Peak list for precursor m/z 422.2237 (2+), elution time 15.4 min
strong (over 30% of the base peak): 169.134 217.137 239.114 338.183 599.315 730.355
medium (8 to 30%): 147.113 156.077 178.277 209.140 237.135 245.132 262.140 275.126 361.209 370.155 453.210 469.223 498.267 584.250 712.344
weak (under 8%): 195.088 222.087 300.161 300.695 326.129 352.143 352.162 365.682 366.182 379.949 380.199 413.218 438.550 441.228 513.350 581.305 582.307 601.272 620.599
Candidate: LMTHVDK (confidence 0.99)
Theoretical neutral mass: 842.4320 Da
Precursor mass error: +1.0 ppm
Intensity explained: 71%
Bond coverage: 6 of 6
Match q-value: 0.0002
Residues the ladder does not order: none
Ion assignments:
  147.113 y1
  262.140 y2
  361.209 y3
  498.267 y4
  599.315 y5
  300.161 y5 2+
  730.355 y6
  365.682 y6 2+
  245.132 b2
  582.307 b5
  581.305 y5-H2O
  712.344 y6-H2O
  217.137 a2
  413.218 prec-H2O 2+
  209.140 internal HV-CO
  237.135 internal HV
  239.114 internal TH
  338.183 internal THV
  352.143 internal MTH-H2O
  352.162 internal HVD
  370.155 internal MTH
  453.210 internal THVD
  469.223 internal MTHV

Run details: The study covers Homo sapiens and Mus musculus. Experimental condition: genotype: JMJD5 wild type. The digestion used trypsin. Spectra from Orbitrap Fusion Lumos, fragmentation method HCD.